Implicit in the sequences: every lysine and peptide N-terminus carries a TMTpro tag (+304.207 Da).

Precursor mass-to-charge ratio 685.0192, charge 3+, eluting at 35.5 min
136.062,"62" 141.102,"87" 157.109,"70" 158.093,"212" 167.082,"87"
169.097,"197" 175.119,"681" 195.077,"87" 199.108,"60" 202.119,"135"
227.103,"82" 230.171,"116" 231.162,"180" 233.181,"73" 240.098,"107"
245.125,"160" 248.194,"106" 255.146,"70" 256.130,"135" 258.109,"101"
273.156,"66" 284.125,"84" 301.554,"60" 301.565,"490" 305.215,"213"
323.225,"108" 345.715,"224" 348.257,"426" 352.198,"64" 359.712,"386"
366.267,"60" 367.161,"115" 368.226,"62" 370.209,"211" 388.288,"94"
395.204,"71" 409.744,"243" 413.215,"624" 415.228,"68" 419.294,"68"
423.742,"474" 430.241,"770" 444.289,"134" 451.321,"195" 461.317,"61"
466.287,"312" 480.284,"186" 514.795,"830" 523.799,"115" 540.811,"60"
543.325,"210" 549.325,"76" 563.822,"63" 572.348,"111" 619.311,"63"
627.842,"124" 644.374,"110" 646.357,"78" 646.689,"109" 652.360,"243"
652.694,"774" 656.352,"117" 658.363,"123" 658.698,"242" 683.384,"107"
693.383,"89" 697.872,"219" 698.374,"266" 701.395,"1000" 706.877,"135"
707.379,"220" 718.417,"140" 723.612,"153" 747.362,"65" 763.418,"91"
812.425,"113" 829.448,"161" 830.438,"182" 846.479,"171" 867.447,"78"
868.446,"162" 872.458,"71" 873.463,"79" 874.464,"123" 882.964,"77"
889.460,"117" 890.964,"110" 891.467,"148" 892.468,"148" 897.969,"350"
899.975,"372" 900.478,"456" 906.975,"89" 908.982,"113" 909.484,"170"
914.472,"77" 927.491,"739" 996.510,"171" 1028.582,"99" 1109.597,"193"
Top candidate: RQEQLS(ph)PEGTLPASR
Match confidence: 99%
Mods: phosphorylation on S6 | Backbone bonds with an ion: 11 of 14 | Precursor neutral mass: 2052.036 Da
Peaks accounted for:
| m/z | ion |
|---|---|
| 701.395 | y_7 |
| 514.795 | b_6-H3PO4++ |
| 430.241 | y_4 |
| 927.491 | y_9 |
| 175.119 | y_1 |
| 413.215 | y_4-NH3 |
| 423.742 | b_4++ |
| 359.712 | b_3++ |
| 652.360 | p-H3PO4+++ |
| 707.379 | b_10-H3PO4++ M+1 |
| 305.215 | whole tag |
| 158.093 | y_1-NH3 |
| 543.325 | y_5 |
| 169.097 | internal PA |
| 1109.597 | y_11-H3PO4 |
| 480.284 | b_5++ |
| 830.438 | y_8 |
| 231.162 | b_1++ |
| 996.510 | y_10-H3PO4 |
| 846.479 | b_4 |
| 909.484 | y_9-H2O |
| 829.448 | b_4-NH3 |
| 245.125 | y_2-NH3 |
| 718.417 | b_3 |
| 256.130 | internal PAS |
| 706.877 | b_10-H3PO4++ |
| 627.842 | b_8-H3PO4++ |
| 656.352 | b_9-H3PO4++ |
| 812.425 | y_8-H2O |
| 572.348 | b_2-NH3 |
| 644.374 | y_6 |
| 240.098 | internal QE-H2O |
| 683.384 | y_7-H2O |
| 258.109 | internal QE |
| 1028.582 | b_6-H3PO4 |
| 763.418 | b_11-H3PO4++ |
| 141.102 | internal PA-CO |
| 284.125 | internal PEG |
| 227.103 | internal PE |
| 157.109 | y_1-H2O |
| 415.228 | b_4-NH3++ |
| 461.317 | b_1 |
| 199.108 | internal PE-CO |

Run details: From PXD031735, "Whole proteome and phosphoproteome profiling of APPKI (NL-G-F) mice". The material is from Mus musculus. Enzymatic digestion was performed using trypsin. Fragmentation by HCD; spectra measured on Q Exactive HF.